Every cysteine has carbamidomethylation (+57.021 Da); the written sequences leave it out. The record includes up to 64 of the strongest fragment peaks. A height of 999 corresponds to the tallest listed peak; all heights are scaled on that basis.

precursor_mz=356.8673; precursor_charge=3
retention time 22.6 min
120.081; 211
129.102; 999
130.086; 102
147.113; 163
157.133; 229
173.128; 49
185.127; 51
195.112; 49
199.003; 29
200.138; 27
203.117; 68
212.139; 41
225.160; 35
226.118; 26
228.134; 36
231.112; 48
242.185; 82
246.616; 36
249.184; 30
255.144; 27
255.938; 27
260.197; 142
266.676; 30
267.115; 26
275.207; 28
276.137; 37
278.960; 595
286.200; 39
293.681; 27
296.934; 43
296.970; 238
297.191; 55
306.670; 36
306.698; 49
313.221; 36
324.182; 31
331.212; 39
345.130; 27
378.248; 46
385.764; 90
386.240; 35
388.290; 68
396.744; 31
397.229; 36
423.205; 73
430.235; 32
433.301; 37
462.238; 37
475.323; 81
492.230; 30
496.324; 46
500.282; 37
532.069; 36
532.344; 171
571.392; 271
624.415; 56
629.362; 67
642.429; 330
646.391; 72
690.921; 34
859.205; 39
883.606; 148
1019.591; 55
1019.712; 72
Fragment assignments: y1 147.11 | y2 260.20 | y3 388.29 | y4 475.32 | y5 532.34 | y5^2+ 266.68 | y6 646.39 | y7^2+ 397.23 | b2 276.14 | b3 423.21 | y1-H2O 129.10 | y1-NH3 130.09 | y2-H2O 242.19 | y6-NH3 629.36 | y8-NH3^2+ 462.24 | b2-CH4SO 212.14 | internal GSKL 386.24 | imm. F 120.08
Putative peptide: KM[+15.9949]FNGSKLK
Confidence: 0.99
Modified residues: oxidation on M2; Theoretical neutral mass: 1067.5798 Da; Explained intensity: 42%; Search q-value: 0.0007; Neutral mass: 1067.580 Da

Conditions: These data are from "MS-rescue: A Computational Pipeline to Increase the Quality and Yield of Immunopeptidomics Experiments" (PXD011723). Sample origin: Homo sapiens. Digestion: none; peptides measured without protease treatment. The instrument in this experiment was Orbitrap Fusion Lumos.